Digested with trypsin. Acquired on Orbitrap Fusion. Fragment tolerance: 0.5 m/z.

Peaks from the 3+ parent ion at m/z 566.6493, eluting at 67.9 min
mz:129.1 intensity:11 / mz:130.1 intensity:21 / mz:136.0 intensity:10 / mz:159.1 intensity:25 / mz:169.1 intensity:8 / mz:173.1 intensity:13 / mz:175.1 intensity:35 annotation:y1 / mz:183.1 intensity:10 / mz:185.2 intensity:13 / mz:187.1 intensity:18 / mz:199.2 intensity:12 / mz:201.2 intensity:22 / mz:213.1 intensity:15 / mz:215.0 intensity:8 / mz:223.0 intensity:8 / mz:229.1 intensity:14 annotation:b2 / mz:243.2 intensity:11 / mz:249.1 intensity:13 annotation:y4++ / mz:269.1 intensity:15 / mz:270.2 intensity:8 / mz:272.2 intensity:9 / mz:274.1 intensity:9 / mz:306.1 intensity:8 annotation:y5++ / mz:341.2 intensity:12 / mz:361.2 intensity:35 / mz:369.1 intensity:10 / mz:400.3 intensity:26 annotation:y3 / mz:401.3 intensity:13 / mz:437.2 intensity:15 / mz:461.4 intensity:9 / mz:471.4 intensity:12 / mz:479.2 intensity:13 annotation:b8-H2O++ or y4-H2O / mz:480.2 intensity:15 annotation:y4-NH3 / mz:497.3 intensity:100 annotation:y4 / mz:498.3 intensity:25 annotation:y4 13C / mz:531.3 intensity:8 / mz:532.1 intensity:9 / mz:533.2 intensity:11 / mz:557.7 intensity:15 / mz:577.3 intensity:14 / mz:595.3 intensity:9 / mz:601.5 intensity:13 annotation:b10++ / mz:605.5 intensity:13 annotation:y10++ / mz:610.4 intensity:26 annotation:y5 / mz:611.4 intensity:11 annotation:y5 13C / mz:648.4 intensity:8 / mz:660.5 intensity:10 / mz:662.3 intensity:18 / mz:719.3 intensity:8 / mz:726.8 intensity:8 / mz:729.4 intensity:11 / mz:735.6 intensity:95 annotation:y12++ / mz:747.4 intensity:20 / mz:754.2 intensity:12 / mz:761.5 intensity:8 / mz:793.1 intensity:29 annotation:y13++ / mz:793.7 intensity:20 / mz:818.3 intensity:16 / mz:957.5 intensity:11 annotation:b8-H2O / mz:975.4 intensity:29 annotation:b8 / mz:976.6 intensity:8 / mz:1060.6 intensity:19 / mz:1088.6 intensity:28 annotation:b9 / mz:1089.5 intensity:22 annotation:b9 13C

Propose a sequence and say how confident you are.
IDFIRDQSLLPPQR 99%

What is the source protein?
D-isomer specific 2-hydroxyacid dehydrogenase, NAD-binding (MSMEG_3422, A0QXT8), residues 22 to 35.

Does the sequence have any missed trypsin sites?
1 skipped, after R5.

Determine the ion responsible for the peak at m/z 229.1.
That peak, m/z 229.1, is b2: the first 2 residues (ID), charge 1+.